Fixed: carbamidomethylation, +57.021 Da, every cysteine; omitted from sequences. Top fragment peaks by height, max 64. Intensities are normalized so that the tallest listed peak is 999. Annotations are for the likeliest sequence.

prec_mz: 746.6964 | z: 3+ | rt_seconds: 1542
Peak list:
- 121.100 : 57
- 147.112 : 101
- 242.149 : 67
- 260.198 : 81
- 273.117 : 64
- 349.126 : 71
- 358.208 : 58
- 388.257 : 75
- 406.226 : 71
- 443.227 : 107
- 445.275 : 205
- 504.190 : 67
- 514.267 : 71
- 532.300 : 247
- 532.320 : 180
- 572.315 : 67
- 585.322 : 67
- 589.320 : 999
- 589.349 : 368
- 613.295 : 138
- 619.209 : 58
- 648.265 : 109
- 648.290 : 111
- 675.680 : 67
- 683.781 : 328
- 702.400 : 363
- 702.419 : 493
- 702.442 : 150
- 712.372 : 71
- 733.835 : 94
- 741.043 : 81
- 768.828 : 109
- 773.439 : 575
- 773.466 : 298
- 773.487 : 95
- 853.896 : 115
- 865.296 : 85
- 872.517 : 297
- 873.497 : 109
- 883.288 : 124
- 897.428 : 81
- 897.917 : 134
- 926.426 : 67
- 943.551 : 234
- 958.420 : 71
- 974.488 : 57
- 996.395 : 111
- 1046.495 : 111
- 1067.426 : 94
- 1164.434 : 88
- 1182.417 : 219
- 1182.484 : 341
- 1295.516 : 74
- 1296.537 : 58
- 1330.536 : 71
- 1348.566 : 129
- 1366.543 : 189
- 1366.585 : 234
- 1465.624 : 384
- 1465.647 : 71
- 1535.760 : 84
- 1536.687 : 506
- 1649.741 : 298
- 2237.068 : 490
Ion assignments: y1 +K at 147.112, y2 +I at 260.198, y3 +Q at 388.257, y4 +G at 445.275, y5 +S at 532.300, y6 +G at 589.320, y7 +I at 702.419, y8 +A at 773.439, y9 +V at 872.517, y10 +A at 943.551, b5 at 504.190, b6 +D at 619.209, b8 +TM(diox) at 883.288, b9 +I at 996.395, b10 +A at 1067.426, b11 +D at 1182.417, b12 +L at 1295.516, b13 +A at 1366.585, b14 +V at 1465.647, b15 +A at 1536.687, b16 +I at 1649.741, y6-NH3 at 572.315, y19-NH3²⁺ at 974.488, b8-H2O at 865.296, b11-H2O at 1164.434, b13-H2O at 1348.566, parent-NH3³⁺ at 741.043, QI internal at 242.149, SGQ internal at 273.117, b12 isotope at 1296.537
Top hit: SGETEDTM(diox)IADLAVAIGSGQIK (probable)
Modified residues: dioxidation on M8 | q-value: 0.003 | Neutral mass: 2237.067 Da | Stretches of unproven order: S1-E5, T7-M8

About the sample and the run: The sample: organism: Mycobacterium bovis BCG; medium: Sauton medium; extract: SDS-PAGE gel band, in-gel trypsin digest. Digestion: trypsin. Tandem mass spectra were obtained on TripleTOF 5600.